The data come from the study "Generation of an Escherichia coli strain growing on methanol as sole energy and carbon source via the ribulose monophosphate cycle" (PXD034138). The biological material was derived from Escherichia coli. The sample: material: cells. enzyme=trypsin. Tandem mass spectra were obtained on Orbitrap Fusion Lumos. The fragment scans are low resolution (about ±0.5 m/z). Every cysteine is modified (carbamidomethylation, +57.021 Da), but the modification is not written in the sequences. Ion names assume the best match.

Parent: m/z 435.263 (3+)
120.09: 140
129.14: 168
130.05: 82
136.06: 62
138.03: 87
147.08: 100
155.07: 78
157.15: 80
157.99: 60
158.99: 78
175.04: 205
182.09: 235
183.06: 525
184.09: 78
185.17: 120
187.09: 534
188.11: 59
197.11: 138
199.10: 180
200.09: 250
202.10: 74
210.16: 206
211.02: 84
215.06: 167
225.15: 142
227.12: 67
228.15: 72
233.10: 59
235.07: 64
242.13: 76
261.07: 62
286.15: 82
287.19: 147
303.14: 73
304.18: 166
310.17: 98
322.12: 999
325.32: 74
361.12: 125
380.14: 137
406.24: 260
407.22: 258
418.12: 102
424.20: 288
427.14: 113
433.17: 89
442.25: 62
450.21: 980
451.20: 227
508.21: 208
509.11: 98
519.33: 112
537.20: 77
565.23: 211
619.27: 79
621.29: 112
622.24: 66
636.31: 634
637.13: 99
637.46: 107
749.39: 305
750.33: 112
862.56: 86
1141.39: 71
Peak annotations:
- 147.08: y1
- 303.14: y2
- 450.21: y3
- 565.23: y4
- 636.31: y5
- 749.39: y6
- 862.56: y7
- 322.12: y8^3
- 228.15: b2
- 442.25: b4
- 129.14: y1-H2O
- 286.15: y2-NH3
- 433.17: y3-NH3
- 619.27: y5-NH3
- 210.16: b2-H2O
- 424.20: b4-H2O
- 537.20: b5-H2O
- 200.09: a2
- 120.09: immonium F
- 451.20: y3 13C
- 637.13: y5 13C
- 750.33: y6 13C
Top hit: QVLTLIADFRK
Match confidence: confident, 99%
PTMs: none | Chemical formula: C60H102N16O16 | Calculated monoisotopic mass: 1302.7660 Da | Matched intensity: 49% | Bonds covered: 9 of 10 | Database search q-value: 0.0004 | Protein match: Bifunctional glutamine synthetase adenylyltransferase/adenylyl-removing enzyme (glnE, Q8XBM3) | Observed mass: 1302.767 Da